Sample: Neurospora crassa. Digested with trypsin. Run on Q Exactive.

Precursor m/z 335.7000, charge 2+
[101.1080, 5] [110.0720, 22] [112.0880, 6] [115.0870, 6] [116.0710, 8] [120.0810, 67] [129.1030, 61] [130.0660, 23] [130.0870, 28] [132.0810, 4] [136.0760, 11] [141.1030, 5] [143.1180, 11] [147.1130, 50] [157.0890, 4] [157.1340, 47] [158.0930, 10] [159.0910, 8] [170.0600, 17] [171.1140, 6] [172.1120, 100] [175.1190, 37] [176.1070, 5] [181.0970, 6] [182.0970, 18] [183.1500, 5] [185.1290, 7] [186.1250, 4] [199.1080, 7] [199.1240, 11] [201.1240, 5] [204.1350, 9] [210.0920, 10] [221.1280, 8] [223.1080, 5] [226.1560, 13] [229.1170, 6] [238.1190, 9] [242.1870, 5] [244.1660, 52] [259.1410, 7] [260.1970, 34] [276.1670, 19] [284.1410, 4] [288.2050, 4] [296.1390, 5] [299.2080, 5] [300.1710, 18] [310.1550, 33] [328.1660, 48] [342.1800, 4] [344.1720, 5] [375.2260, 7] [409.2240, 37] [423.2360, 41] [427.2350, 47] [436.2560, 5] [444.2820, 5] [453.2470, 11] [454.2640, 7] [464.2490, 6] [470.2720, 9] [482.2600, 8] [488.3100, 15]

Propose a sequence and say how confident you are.
- KGPSGPK [fairly high, 85%]

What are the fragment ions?
mz,ion
147.1130,y1+
244.1660,y2+
186.1250,b2+
427.2350,b5+
129.1030,y1-H2O+
130.0870,y1-NH3+
226.1560,y2-H2O+
409.2240,b5-H2O+
101.1080,a1+

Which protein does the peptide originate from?
White collar 2 protein (wc-2, P78714), residues 481 to 487.

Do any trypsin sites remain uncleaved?
Yes: after K1 (1 in all).

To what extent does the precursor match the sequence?
m/z (calc) = 335.6978; error = +6.7 ppm.